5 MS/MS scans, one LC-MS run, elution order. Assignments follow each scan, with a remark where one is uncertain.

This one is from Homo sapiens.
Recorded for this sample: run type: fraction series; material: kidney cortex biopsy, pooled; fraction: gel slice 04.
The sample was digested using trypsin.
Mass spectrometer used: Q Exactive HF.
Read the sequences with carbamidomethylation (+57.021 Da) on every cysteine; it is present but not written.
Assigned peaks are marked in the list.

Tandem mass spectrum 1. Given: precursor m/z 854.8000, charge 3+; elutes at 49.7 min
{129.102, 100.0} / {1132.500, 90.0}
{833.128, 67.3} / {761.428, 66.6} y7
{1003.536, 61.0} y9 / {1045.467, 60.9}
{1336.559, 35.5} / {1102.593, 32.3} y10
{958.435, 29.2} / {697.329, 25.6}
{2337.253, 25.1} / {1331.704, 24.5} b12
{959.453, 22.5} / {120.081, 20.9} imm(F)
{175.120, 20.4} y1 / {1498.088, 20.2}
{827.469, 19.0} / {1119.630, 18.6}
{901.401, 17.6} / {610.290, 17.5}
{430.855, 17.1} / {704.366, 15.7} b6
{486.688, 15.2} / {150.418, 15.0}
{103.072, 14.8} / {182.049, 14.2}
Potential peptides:
1) RLTVM(ox)SLQESGLKVNQPASFAIR isolated at M+1 - 0.90

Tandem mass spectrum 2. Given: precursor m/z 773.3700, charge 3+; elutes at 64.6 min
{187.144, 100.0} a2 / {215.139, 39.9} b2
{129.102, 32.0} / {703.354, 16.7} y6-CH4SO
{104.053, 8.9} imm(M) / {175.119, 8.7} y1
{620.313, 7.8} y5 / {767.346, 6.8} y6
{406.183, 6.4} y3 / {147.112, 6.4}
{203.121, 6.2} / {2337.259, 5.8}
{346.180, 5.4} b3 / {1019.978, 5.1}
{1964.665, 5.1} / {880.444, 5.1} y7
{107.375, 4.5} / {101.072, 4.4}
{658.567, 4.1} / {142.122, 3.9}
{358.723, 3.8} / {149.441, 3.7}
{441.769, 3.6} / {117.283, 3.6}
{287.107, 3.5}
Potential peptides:
1) TIMVDDSKTVTDMLM(ox)TICAR isolated at M+1 - 0.90

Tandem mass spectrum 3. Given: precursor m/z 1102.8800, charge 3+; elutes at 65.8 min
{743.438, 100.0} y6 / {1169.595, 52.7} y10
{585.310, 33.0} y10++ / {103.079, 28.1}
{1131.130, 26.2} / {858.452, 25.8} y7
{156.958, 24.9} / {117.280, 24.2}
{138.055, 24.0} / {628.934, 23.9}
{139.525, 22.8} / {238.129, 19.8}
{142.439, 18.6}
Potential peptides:
1) GSCFWVAESEEKVVGMVGALPVDDPTLREK isolated at M+1 - 0.60
2) anything else - 0.40

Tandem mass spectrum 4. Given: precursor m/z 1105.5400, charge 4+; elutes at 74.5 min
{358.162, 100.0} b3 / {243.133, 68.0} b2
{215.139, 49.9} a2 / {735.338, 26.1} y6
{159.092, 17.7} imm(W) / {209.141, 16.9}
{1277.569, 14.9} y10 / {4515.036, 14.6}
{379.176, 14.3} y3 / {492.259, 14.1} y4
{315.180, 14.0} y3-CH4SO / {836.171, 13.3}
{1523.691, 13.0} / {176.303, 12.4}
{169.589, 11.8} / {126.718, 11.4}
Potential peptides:
1) IEDLGAAMEEALILDNKYTEHSTVGLAQQWDQLDQLGM(ox)R isolated at M+1 - 0.45
2) IEDLGAAMEEALILDN(deam)KYTEHSTVGLAQQWDQLDQLGM(ox)R - 0.05
3) anything else - 0.50

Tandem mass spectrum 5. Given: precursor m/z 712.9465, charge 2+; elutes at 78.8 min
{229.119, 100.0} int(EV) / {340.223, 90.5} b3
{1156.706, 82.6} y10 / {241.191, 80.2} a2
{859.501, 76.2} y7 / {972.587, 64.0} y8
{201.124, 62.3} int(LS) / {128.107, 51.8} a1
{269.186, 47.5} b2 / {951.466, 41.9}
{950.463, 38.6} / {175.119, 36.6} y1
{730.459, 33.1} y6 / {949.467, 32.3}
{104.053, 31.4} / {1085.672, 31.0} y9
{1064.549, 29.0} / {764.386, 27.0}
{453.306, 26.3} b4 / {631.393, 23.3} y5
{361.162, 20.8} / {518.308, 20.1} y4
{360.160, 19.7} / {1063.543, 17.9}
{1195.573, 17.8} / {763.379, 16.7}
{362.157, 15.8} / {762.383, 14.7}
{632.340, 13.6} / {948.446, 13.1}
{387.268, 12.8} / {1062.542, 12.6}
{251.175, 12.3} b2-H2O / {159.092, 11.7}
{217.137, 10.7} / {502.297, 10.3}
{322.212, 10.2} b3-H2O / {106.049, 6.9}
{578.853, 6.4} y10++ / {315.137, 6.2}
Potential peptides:
1) (ac)-LIALLEVLSQKR - 0.55
2) anything else - 0.45